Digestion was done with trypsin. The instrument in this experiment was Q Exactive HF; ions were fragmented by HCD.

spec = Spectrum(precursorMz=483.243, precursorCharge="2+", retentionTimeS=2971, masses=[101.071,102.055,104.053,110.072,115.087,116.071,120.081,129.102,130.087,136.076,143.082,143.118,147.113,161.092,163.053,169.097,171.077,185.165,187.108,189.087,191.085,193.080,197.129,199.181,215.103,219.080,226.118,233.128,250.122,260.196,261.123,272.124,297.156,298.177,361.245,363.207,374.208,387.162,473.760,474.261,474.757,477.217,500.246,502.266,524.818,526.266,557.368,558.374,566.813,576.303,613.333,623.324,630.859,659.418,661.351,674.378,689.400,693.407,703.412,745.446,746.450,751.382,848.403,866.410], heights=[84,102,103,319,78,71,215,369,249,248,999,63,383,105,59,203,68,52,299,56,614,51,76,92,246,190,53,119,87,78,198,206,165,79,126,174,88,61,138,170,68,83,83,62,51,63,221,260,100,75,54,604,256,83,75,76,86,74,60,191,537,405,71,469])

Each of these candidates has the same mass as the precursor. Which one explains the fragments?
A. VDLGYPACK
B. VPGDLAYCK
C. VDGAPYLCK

C
Matched b and y ions stand at 5 for A, 4 for B and 9 for C.

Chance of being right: 0.99
Fragment matches:
* 147.113 = y1
* 250.122 = y2
* 363.207 = y3
* 526.266 = y4
* 623.324 = y5
* 751.382 = y7
* 866.410 = y8
* 215.103 = b2
* 272.124 = b3
* 129.102 = y1-H2O
* 130.087 = y1-NH3
* 848.403 = y8-H2O
* 187.108 = a2
* 226.118 = internal-GAP
* 374.208 = internal-PYL
* 477.217 = internal-PYLC
* 136.076 = Y immonium